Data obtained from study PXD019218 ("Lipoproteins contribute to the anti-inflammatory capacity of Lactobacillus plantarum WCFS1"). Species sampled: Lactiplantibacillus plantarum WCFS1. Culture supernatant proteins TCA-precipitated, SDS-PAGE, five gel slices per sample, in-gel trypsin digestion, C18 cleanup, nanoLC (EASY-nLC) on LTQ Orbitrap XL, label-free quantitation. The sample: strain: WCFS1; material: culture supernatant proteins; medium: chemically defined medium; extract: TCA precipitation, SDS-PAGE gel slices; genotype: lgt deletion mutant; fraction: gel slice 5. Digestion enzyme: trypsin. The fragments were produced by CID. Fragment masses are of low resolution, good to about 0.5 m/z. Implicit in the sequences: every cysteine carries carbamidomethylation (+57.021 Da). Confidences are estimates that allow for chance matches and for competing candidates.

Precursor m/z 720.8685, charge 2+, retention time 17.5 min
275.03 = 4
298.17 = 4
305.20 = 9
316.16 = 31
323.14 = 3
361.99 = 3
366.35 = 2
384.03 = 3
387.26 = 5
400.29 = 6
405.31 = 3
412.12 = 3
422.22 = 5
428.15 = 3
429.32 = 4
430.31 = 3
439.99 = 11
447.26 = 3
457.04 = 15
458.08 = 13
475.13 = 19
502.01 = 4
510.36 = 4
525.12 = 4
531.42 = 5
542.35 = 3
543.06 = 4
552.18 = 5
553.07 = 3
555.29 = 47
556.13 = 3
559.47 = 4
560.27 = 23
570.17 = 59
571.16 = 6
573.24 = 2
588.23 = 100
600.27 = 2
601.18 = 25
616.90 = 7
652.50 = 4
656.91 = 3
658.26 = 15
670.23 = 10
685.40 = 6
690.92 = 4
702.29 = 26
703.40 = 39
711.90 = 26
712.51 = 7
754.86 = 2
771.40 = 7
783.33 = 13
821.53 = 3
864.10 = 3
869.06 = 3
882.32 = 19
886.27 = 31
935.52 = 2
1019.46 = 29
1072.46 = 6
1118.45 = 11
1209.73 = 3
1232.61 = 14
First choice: HANVHVIDWHGR [99%]
PTMs: none
Monoisotopic mass: 1439.7171 Da
Precursor error: +3.7 ppm
Order not shown by the fragments: H1-A2, H10-R12
Peaks accounted for: b3-H2O at 305.20; b3 at 323.14; b4 at 422.22; y8^2+ at 510.36; y4 at 555.29; y4 isotope at 556.13; y9^2+ at 560.27; y10^2+ at 616.90; b6 at 658.26; y5 at 670.23; p-H2O^2+ at 711.90; b7 at 771.40; y6 at 783.33; y7 at 882.32; b8 at 886.27; y8 at 1019.46; b9 at 1072.46; y9 at 1118.45; y10 at 1232.61